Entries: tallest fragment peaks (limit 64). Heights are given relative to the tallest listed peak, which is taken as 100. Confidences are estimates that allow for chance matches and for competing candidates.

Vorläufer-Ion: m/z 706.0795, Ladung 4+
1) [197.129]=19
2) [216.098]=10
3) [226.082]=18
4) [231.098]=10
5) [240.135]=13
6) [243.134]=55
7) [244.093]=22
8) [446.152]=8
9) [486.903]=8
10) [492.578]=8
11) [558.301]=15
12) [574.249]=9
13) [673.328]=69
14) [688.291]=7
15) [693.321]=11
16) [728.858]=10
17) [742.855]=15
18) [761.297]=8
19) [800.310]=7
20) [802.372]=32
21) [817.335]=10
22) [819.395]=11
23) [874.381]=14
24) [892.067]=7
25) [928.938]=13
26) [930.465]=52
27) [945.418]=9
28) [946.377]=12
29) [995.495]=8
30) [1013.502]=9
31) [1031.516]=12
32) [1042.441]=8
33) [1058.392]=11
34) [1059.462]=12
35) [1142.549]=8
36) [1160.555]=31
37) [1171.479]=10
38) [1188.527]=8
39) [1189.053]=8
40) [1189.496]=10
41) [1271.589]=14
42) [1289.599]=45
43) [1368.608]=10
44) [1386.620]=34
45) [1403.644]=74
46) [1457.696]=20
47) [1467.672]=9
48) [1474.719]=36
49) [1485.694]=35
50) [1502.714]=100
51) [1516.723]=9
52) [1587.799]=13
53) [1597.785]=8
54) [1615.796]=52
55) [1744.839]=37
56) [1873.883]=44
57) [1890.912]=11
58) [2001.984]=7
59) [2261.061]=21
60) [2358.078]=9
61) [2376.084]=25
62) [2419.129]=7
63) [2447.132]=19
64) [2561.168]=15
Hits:
#1 KTRGDDEKTEENVLEEKGSDDANEL: 99%
Modifications: none
Mass error: -0.3 ppm
Species: Caenorhabditis elegans
Residues whose order the peaks leave open: K1-D5, G18-D20, E24-L25
Assignments: b5 (558.30), b6 (673.33), b7 (802.37), b8 (930.47), b9 (1031.52), b10 (1160.56), b11 (1289.60), b12 (1403.64), b13 (1502.71), b14 (1615.80), b15 (1744.84), b16 (1873.88), b17 (2001.98), b20 (2261.06), b21 (2376.08), b22 (2447.13), b23 (2561.17), y2-H2O (243.13), y10-H2O (1059.46), y11-NH3 (1189.50), b9-H2O (1013.50), b10-H2O (1142.55), b11-H2O (1271.59), b12-NH3 (1386.62), b12-H2O++ (693.32), b13-NH3 (1485.69), b13-H2O++ (742.86), b14-H2O (1597.79), b16-NH3++ (928.94), b21-H2O (2358.08), a13 (1474.72), a14 (1587.80), a22 (2419.13), internal-EN-CO (216.10), internal-EN-H2O (226.08), internal-TE (231.10), internal-EN (244.09)

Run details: The sample derives from Caenorhabditis elegans. The sample: strain: syp-4::ha(ie29); gfp::cosa-1(meIs8); genotype: HA-tagged SYP-4, GFP-tagged COSA-1; material: meiotic nuclei from germline; time: young adult (48 hours after L1); medium: peptone-enriched nematode growth medium with E. coli OP50; treatment: bait: anti-HA antibody (SYP-4::HA); extract: anti-HA immunoprecipitation, in-gel digestion. Proteolysis was carried out with chymotrypsin.